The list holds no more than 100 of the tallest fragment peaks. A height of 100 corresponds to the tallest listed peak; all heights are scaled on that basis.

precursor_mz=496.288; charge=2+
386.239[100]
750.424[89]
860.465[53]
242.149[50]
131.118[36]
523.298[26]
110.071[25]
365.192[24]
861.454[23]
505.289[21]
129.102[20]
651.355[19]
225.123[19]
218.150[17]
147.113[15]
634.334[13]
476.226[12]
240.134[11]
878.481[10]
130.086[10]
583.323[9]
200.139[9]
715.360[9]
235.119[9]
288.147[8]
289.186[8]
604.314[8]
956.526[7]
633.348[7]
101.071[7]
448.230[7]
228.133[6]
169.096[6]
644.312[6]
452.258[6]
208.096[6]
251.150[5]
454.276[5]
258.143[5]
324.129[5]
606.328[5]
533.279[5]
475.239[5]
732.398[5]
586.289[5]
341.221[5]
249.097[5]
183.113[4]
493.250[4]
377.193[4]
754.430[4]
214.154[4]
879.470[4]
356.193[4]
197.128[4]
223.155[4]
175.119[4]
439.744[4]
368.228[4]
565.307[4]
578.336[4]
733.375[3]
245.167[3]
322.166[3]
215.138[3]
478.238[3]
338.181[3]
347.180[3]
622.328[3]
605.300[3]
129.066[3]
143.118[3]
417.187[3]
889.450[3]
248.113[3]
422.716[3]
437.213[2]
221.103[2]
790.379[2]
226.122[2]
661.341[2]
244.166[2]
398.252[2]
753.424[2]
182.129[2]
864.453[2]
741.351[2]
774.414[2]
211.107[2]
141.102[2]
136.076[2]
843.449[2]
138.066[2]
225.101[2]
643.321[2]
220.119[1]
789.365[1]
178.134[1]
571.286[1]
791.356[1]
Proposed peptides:
1) IQVQHPAAK, 99%
Modifications: none | Molecular formula: C44H74N14O12 | Backbone bonds with an ion: 8 of 8
Annotation: 147.11 is y1, 218.15 is y2, 289.19 is y3, 386.24 is y4, 523.30 is y5, 651.36 is y6, 750.42 is y7, 878.48 is y8, 439.74 is y8 2+, 242.15 is b2, 341.22 is b3, 606.33 is b5, 129.10 is y1-H2O, 130.09 is y1-NH3, 200.14 is y2-H2O, 368.23 is y4-H2O, 634.33 is y6-NH3, 861.45 is y8-NH3, 225.12 is b2-NH3, 214.15 is a2, 578.34 is a5, 141.10 is int(PA-CO), 169.10 is int(PA), 228.13 is int(QV), 235.12 is int(HP), 240.13 is int(PAA), 356.19 is int(QVQ), 365.19 is int(VQH), 377.19 is int(HPAA), 493.25 is int(QVQH), 101.07 is imm(Q), 110.07 is imm(H)

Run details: Proteolysis was carried out with trypsin. Instrument of acquisition: Orbitrap Fusion Lumos.